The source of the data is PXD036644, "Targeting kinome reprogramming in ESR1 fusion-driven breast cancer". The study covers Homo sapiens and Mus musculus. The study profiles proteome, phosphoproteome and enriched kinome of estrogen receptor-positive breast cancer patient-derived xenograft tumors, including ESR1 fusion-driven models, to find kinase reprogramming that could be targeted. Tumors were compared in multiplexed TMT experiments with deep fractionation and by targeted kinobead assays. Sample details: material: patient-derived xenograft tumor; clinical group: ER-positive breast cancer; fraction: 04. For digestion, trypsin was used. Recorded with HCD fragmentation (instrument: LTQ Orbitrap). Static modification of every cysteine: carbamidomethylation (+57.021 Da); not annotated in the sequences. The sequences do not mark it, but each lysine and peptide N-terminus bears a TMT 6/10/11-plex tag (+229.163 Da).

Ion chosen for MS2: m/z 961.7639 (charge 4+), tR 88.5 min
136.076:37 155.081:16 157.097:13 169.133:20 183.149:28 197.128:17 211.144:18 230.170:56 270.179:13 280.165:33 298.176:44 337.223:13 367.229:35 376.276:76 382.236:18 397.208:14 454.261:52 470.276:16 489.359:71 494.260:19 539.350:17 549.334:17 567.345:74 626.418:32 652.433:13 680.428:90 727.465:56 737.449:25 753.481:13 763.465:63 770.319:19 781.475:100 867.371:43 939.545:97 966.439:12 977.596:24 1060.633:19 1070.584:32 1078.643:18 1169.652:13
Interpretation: HSLLTPVTPLSPPGLEEEDVNGYVMPDTHLK
Probability correct: 0.90
Also possible: n/a
Mass error: +2.5 ppm | Bonds covered: 14 of 30 | Residues the ladder does not order: P6-V7, P9-Y23, P26-D27
Peak labels:
376.28: y1
489.36: y2
626.42: y3
727.47: y4
939.55: y6
470.28: y6^2
1070.58: y7
1169.65: y8
367.23: b1
454.26: b2
567.35: b3
680.43: b4
781.48: b5
977.60: b7
1078.64: b8
549.33: b3-18
763.47: b5-18
382.24: b5-18^2
1060.63: b8-18
539.35: a3
652.43: a4
753.48: a5
155.08: PG internal
169.13: PV-28 internal
183.15: PL-28 internal
197.13: PV internal
211.14: PL internal
280.17: TPV-18 internal
298.18: TPV internal
397.21: PGLE internal
494.26: PPGLE internal
136.08: imm Y
230.17: intact tag